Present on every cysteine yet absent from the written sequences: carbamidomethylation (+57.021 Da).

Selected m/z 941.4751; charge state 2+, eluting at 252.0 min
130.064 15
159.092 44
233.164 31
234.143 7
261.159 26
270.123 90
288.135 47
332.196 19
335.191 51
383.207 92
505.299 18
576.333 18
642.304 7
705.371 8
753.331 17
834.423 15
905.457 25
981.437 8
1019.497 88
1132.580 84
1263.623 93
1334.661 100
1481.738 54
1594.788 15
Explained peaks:
| m/z | ion |
|---|---|
| 159.09 | immonium W |
| 233.16 | LF-CO internal |
| 234.14 | y2+ |
| 261.16 | LF internal |
| 270.12 | b2-H2O+ |
| 288.14 | b2+ |
| 332.20 | LFA internal |
| 335.19 | y3+ |
| 383.21 | b3-H2O+ |
| 505.30 | y5+ |
| 576.33 | y6+ |
| 705.37 | y7+ |
| 834.42 | y8+ |
| 905.46 | y9+ |
| 1019.50 | y10+ |
| 1132.58 | y11+ |
| 1263.62 | y12+ |
| 1334.66 | y13+ |
| 1481.74 | y14+ |
| 1594.79 | y15+ |
Leading candidate: WTLFAMLNAEEAGITSK
Assignment confidence: 50%
Other possibilities: WTLFAMLNAEEAGLTSK (50%)
Leucine and isoleucine cannot be told apart here.
Measured neutral mass: 1880.936 Da

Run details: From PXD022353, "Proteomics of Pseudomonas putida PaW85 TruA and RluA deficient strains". Species sampled: Pseudomonas putida KT2440. Sample details: strain: PaW85 (KT2440 isogenic); material: whole cells; genotype: wild type; medium: M9 glucose + casamino acids; time: mid-log phase. The protease here was trypsin. Mass spectrometer used: LTQ Orbitrap XL.